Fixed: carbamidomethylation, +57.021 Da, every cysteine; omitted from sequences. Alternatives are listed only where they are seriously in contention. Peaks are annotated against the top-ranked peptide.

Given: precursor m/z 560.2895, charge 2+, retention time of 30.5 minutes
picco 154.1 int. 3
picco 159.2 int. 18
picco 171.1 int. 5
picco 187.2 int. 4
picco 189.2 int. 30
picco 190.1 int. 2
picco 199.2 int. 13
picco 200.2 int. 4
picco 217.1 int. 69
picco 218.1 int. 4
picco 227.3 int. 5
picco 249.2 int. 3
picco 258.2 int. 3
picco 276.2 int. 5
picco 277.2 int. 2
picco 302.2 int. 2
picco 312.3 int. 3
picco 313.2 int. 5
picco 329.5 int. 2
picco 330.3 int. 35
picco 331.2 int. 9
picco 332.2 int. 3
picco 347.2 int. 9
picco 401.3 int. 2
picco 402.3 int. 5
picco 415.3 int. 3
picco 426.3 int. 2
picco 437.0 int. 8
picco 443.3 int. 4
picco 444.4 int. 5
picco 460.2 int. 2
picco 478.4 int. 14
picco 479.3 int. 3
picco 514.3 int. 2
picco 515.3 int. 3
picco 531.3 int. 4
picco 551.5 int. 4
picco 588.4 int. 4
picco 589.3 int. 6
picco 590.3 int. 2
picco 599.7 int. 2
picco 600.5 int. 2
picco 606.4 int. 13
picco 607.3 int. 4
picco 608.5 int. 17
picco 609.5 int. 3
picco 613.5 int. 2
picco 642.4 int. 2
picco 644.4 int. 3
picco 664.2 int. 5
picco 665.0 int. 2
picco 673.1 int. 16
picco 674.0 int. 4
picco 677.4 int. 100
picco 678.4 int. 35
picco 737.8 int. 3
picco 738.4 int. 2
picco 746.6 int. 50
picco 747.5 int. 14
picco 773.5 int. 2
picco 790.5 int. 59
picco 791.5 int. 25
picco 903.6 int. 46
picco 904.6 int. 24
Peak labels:
* 677.4 = y6
* 217.1 = b2
* 790.5 = y7
* 903.6 = y8
* 678.4 = y6+i
* 330.3 = b3
* 189.2 = a2
* 791.5 = y7+i
* 904.6 = y8+i
* 478.4 = y4
* 199.2 = b2-18
* 606.4 = y5
* 347.2 = y3
* 589.3 = y5-17
* 276.2 = y2
* 551.5 = parent-18^2
* 607.3 = y5+i
* 588.4 = y5-18
* 443.3 = b4
* 312.3 = b3-18
* 479.3 = y4+i
* 258.2 = y2-18
* 415.3 = a4
* 642.4 = b6
* 590.3 = y5-17+i
* 514.3 = b5
* 302.2 = a3
Proposed peptide: SELIAQMAEK
Estimated confidence: almost certain
Modifications: none
Molecular formula: C47H82N12O17S
Monoisotopic mass: 1118.5642 Da
Bond coverage: 7 of 9
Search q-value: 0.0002
Order not shown by the fragments: S1-E2, E9-K10

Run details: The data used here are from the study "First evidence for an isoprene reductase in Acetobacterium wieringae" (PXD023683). The sample: organism: enrichment culture (Acetobacterium wieringae and Comamonas sp.); material: cells; medium: H2/bicarbonate minimal medium; treatment: isoprene; time: 10 days. Peptides were produced with trypsin as the protease. Note that the data were acquired on Orbitrap Fusion Lumos with HCD fragmentation. Fragment masses are of low resolution, good to about 0.5 m/z.